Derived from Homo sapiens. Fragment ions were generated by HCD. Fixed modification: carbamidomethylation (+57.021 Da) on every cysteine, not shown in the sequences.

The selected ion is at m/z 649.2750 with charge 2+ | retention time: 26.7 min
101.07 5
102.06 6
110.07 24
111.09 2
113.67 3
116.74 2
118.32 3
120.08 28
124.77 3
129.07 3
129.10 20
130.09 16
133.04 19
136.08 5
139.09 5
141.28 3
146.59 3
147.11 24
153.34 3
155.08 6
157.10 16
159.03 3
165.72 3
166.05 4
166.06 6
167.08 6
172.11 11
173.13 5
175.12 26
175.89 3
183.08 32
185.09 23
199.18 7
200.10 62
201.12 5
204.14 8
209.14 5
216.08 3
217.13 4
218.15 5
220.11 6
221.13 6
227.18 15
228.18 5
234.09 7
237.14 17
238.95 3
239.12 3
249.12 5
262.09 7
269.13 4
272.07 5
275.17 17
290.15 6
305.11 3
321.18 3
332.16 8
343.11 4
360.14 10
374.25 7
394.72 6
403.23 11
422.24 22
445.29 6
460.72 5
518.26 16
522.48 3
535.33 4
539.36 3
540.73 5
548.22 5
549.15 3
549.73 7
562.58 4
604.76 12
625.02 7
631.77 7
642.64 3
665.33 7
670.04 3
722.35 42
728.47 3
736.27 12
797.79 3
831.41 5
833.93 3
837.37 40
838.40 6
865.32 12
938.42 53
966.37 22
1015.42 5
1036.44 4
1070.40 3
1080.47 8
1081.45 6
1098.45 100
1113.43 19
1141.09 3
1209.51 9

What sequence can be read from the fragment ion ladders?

The precursor at m/z 649.2750, charge 2+, has a neutral mass of 1296.535 Da.

y ladder (C-terminus first), start = water + proton (19.018):
y1 175.12: +156.10 = R
y2 290.15: +115.03 = D
y3 403.23: +113.08 = L/I
y4 518.26: +115.03 = D
y5 665.33: +147.07 = F
y6 722.35: +57.02 = G
y7 837.37: +115.02 = possibly D
y8 938.42: +101.05 = T
y9 1098.45: +160.03 = C(+57.02)
Gap from the last y ion to MH+: 199.09 = possibly A + Q (order not shown)

b ions: N-terminus first, starting mass one proton (1.007):
b2 200.10: +199.09 = possibly A + Q (order not shown)
b3 360.14: +160.04 = C(+57.02)

These steps get as far as (199.09 Da)CT(115.02 Da)GFDLDR, leaving the gaps open. Leu and Ile weigh the same, so both are written L.

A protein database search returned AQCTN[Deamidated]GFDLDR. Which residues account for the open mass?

The gap of 199.09 is AQ, calculated 199.096.
The gap of 115.02 is N[Deamidated], calculated 115.027.
Peptide mass: 1296.540 Da (calculated).

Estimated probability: 0.99
Matched peaks: 175.12 y1 +R, 290.15 y2 +D, 403.23 y3 +L, 518.26 y4 +D, 665.33 y5 +F, 722.35 y6 +G, 837.37 y7 +N[Deamidated], 938.42 y8 +T, 1098.45 y9 +C, 549.73 y9^2, 200.10 b2 +AQ, 360.14 b3 +C, 460.72 y8-H2O^2, 540.73 y9-H2O^2, 604.76 y10-H2O^2, 183.08 b2-NH3, 343.11 b3-NH3, 172.11 a2, 234.09 internal CT-CO, 262.09 internal CT, 101.07 Q immonium, 120.08 F immonium, 133.04 C(cam) immonium